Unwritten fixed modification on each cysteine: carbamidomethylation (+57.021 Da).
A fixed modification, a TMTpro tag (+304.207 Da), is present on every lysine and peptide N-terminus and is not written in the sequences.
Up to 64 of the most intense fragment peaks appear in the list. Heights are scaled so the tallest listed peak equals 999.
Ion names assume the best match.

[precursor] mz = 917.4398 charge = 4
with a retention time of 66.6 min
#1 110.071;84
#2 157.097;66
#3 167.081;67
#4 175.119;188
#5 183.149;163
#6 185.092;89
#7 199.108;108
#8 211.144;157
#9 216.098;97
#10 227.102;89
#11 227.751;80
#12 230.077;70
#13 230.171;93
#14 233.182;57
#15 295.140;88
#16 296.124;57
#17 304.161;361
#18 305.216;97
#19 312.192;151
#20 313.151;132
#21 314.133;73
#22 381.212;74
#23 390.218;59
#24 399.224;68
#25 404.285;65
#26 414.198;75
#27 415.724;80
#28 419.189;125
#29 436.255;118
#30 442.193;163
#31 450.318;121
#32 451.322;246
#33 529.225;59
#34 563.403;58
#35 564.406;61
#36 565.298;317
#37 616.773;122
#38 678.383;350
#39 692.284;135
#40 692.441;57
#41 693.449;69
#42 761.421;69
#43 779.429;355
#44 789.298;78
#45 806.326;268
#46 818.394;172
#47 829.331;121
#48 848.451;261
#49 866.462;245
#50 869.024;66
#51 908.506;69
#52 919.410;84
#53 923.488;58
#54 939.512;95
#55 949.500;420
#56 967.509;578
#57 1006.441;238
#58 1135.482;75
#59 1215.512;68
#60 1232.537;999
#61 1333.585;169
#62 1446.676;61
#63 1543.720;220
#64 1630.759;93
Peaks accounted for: PS-CO internal (157.097), PS-H2O internal (167.081), y1 (175.119), PL-CO internal (183.149), PS internal (185.092), TP internal (199.108), PL internal (211.144), SQ internal (216.098), PE internal (227.102), GGD internal (230.077), PSQ-H2O internal (295.140), PES-H2O internal (296.124), y2 (304.161), tag ion (305.216), PLT internal (312.192), PSQ internal (313.151), PES internal (314.133), SPLT internal (399.224), TPSQ internal (414.198), y3 (419.189), b1 (436.255), PSQE internal (442.193), PSQES internal (529.225), b2 (565.298), y11++ (616.773), b3 (678.383), y6 (692.284), b4-H2O (761.421), b4 (779.429), y7-NH3 (789.298), y7 (806.326), b5-H2O (848.451), b5 (866.462), y8 (919.410), a6 (939.512), b6-H2O (949.500), b6 (967.509), y9 (1006.441), y10 (1135.482), y11-NH3 (1215.512), y11 (1232.537), y12 (1333.585), y13 (1446.676), y14 (1543.720), y15 (1630.759)
Proposed peptide: MELTSTPSQESAGGDLQSPLTPESINGTDDER
Reliability: firm, 99%
PTMs: only the fixed ones
Calculated monoisotopic mass: 3665.7175 Da
Mass error: +3.4 ppm
Protein: Homer protein homolog 1 (HOMER1, Q86YM7)
Location: 121-152
Measured neutral mass: 3665.730 Da
Stretches of unproven order: P7-Q17, G27-D29

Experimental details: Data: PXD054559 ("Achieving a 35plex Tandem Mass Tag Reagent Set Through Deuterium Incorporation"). Material from Homo sapiens was analysed. Experimental condition: material: cells. Proteolysis was carried out with trypsin. The technique used to fragment the peptides was HCD.